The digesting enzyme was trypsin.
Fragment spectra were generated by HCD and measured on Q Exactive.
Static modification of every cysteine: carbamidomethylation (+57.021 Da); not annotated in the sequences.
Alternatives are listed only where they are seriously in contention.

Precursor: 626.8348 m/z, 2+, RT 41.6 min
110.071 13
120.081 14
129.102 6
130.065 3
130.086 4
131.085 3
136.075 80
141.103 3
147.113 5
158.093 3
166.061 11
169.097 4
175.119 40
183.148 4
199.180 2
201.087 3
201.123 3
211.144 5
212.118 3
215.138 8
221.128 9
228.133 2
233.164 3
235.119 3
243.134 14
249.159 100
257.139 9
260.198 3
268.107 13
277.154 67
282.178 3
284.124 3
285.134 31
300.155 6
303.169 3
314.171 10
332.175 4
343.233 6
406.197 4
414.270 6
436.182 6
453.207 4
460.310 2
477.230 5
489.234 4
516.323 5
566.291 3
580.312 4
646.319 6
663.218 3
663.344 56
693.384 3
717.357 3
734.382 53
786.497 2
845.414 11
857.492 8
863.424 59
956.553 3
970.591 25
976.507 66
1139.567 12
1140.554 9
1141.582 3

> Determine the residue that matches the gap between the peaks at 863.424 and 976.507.
Gap 113.083: leucine or isoleucine (L/I), residue mass 113.084.

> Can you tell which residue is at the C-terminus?
Arginine (R).

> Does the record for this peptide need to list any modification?
No modifications to list.

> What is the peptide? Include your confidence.
#1 IYIEAPIYDR - 0.99

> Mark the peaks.
immonium Y = 136.075, int(AP-CO) = 141.103, y1-NH3 = 158.093, int(AP) = 169.097, y1 = 175.119, int(PI-CO) = 183.148, int(EA) = 201.087, int(PI) = 211.144, int(IE-CO) = 215.138, int(IE) = 243.134, a2 = 249.159, b2 = 277.154, int(API) = 282.178, int(IEA) = 314.171, y5 2+ = 332.175, int(YIE) = 406.197, y3-NH3 = 436.182, y3 = 453.207, int(YIEA) = 477.230, int(PIYD) = 489.234, y4 = 566.291, y5-NH3 = 646.319, y5 = 663.344, y6-NH3 = 717.357, y6 = 734.382, y7-H2O = 845.414, y7 = 863.424, y8 = 976.507, y9 = 1139.567

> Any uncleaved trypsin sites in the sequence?
No site was missed.